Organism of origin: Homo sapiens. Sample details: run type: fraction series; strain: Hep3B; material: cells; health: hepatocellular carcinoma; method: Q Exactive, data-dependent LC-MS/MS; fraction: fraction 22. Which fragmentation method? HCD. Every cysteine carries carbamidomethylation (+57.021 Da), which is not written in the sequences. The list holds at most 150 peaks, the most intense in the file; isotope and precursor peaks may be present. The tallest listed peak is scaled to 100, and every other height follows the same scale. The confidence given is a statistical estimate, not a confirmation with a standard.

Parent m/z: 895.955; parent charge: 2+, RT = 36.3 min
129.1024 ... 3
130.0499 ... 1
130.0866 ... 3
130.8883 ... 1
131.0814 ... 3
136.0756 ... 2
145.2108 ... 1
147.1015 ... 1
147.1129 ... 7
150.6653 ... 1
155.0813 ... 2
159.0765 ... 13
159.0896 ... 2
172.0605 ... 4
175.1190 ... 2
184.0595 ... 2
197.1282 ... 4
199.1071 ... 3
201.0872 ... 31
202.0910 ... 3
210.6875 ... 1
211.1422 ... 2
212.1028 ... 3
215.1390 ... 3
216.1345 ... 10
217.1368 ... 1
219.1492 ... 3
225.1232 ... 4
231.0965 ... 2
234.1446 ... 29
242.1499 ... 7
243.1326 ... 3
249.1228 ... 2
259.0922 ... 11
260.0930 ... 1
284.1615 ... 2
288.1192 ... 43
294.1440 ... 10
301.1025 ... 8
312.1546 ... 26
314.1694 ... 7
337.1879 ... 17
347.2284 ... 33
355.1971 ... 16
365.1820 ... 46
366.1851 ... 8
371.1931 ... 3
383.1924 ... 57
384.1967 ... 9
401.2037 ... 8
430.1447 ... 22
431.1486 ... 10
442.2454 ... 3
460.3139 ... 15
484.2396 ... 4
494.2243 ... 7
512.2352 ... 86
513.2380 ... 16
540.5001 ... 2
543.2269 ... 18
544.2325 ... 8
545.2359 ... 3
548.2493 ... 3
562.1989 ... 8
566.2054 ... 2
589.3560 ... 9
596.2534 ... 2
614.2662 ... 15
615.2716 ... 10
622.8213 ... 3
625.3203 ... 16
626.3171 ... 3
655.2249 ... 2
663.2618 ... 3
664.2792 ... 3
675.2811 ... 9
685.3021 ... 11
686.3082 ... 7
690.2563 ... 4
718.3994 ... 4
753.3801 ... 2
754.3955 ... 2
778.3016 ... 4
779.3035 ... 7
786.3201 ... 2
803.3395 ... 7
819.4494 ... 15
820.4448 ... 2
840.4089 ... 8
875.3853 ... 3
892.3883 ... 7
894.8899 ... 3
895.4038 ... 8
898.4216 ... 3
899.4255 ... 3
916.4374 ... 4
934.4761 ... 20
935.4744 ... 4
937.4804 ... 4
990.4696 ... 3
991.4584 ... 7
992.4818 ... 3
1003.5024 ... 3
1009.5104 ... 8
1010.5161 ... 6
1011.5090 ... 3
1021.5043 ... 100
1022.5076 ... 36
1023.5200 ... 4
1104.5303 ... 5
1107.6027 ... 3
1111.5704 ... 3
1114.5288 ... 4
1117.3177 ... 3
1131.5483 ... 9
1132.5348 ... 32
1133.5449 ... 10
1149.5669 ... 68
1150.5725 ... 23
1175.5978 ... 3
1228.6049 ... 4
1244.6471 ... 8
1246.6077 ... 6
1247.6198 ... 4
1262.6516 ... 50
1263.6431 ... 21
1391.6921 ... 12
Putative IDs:
1. QLSAELQSDTEEILSK	high, 99%
Calculated monoisotopic mass: 1789.8945 Da | Explained intensity: 66% | Protein match: U5 small nuclear ribonucleoprotein 200 kDa helicase (SNRNP200, O75643) | Position in protein: 1903-1918 | Species: Homo sapiens | Residues whose order the peaks leave open: Q1-L2, S3-A4
Explained peaks: 129.1024 = y1-H2O; 130.0866 = y1-NH3; 131.0814 = internal SA-CO; 147.1129 = y1; 159.0765 = internal SA; 201.0872 = internal AE; 202.0910 = internal AE isotope; 215.1390 = internal EL-CO; 216.1345 = y2-H2O; 217.1368 = y2-H2O isotope; 225.1232 = b2-NH3; 231.0965 = internal TE; 234.1446 = y2; 242.1499 = b2; 243.1326 = internal EL; 259.0922 = internal EE; 260.0930 = internal EE isotope; 288.1192 = internal SAE; 312.1546 = b3-NH3; 314.1694 = internal AEL; 347.2284 = y3; 371.1931 = internal ELQ; 383.1924 = b4-NH3; 384.1967 = b4-NH3 isotope; 401.2037 = internal LSAE; 460.3139 = y4; 512.2352 = b5-NH3; 513.2380 = b5-NH3 isotope; 589.3560 = y5; 622.8213 = y11-H2O(2+); 625.3203 = b6-NH3; 718.3994 = y6; 753.3801 = b7-NH3; 819.4494 = y7; 840.4089 = b8-NH3; 934.4761 = y8; 935.4744 = y8 isotope; 1003.5024 = y9-H2O; 1021.5043 = y9; 1022.5076 = y9 isotope; 1023.5200 = y9 2nd isotope; 1131.5483 = y10-H2O; 1132.5348 = y10-NH3; 1133.5449 = y10-NH3 isotope; 1149.5669 = y10; 1150.5725 = y10 isotope; 1244.6471 = y11-H2O; 1262.6516 = y11; 1391.6921 = y12